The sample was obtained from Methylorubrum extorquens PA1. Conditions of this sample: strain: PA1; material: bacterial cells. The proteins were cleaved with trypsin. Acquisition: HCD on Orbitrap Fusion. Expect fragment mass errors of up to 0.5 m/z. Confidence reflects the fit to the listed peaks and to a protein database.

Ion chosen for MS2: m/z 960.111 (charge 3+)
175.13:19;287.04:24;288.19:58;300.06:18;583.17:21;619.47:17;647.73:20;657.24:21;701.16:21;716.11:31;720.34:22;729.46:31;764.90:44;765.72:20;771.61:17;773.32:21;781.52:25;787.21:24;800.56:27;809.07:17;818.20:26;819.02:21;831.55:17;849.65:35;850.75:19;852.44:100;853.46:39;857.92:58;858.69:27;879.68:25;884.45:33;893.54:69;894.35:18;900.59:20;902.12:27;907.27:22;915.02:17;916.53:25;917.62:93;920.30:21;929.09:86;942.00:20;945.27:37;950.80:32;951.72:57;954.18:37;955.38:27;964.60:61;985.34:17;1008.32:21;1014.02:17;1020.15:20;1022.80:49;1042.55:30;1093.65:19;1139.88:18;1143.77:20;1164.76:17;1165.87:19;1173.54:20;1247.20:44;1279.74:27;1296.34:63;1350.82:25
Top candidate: SAQVSEGHDMDHYAADAAAVAQHLDLR
Assignment confidence: confident, 99%
Formula: C120H184N38O43S | Calculated monoisotopic mass: 2877.3100 Da | Bond coverage: 14 of 26 | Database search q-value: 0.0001
Peak identities:
y1+	175.13
b3+	287.04
y2+	288.19
y11++	583.17
b13-H2O++	720.34
b13++	729.46
b14++	764.90
y6+	781.52
b15++	800.56
y7+	852.44
y7+ 13C	853.46
b16++	857.92
b17-H2O++	884.45
b17++	893.54
b18++	929.09
y8+	951.72
precursor-H2O+++	954.18
b19++	964.60
b20++	1014.02
y9+	1022.80
b10+	1042.55
y10+	1093.65
y11+	1164.76
y23++	1247.20
y12+	1279.74
b25++	1296.34
y13+	1350.82